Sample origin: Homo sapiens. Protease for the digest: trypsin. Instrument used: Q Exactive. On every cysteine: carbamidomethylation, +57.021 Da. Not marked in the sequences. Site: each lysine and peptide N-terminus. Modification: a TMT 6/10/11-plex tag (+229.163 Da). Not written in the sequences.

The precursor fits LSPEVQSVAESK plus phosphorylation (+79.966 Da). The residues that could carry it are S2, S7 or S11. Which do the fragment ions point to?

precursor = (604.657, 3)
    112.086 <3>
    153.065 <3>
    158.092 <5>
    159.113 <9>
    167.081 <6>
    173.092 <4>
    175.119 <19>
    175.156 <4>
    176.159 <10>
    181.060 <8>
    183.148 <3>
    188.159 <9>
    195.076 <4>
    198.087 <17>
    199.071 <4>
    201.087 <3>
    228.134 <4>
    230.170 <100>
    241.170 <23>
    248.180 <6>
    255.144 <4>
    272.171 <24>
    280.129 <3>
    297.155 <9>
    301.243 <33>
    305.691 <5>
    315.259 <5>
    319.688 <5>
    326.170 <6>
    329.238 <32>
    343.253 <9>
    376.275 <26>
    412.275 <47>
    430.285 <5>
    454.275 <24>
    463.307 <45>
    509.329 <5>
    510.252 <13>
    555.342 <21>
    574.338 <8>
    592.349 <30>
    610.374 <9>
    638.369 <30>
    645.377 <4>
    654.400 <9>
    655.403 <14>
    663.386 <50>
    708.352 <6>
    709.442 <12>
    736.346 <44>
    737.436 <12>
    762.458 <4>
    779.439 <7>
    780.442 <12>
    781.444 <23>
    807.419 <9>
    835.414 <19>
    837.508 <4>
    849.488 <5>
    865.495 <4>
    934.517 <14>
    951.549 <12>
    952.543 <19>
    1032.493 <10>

The signal assigned to b2 at 510.252, b4 at 736.346 and b5 at 835.414 is compatible with S2 and not with S7. S2 accounts for y2 at 463.307, y4 at 663.386 and b4 at 736.346, which S11 cannot do. Result: site S2, LS(+79.97)PEVQSVAESK.

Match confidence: high, 99%
What each peak is:
376.275 y1
463.307 y2
592.349 y3
663.386 y4
762.458 y5
849.488 y6
343.253 b1
510.252 b2
736.346 b4
835.414 b5
574.338 y3-H2O
645.377 y4-H2O
412.275 b2-H3PO4
509.329 b3-H3PO4
638.369 b4-H3PO4
737.436 b5-H3PO4
865.495 b6-H3PO4
1032.493 b7-H2O
315.259 a1
708.352 a4
807.419 a5
173.092 internal-AE-CO
201.087 internal-AE
228.134 internal-VQ
326.170 internal-PEV
230.170 whole tag